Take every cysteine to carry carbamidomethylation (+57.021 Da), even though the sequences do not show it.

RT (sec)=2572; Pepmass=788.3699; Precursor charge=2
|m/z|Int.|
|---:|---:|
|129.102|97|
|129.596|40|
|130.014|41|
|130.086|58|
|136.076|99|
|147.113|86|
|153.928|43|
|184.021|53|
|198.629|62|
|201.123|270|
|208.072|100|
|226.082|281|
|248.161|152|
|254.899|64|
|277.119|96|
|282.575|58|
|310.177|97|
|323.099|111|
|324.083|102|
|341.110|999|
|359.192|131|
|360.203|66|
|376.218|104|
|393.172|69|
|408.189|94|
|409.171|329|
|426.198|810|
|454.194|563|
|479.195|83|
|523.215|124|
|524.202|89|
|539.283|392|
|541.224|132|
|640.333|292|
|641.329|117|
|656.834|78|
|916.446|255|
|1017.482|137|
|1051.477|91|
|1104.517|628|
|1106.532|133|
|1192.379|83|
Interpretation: QNDISTEFTYQTK isolated at M+1
Confidence: 0.90
Other possibilities: none in contention
Modifications: none
Chemical formula: C68H103N17O26
Theoretical neutral mass: 1573.7260 Da
Protein's organism: Homo sapiens
Residues whose order the peaks leave open: Q1-I4, E7-F8
Fragment assignments: y1 +K (147.113) | y2 +T (248.161) | y3 +Q (376.218) | y4 +Y (539.283) | y5 +T (640.333) | y7 +EF (916.446) | y8 +T (1017.482) | y9 +S (1104.517) | y1-18 (129.102) | y1-17 (130.086) | y3-17 (359.192) | b2-17 (226.082) | b3-17 (341.110) | b4-17 (454.194) | b5-17 (541.224) | internal IS (201.123) | internal EF (277.119) | imm. Y (136.076)

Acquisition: The sample was prepared from Homo sapiens. enzyme=trypsin. Ions fragmented via HCD.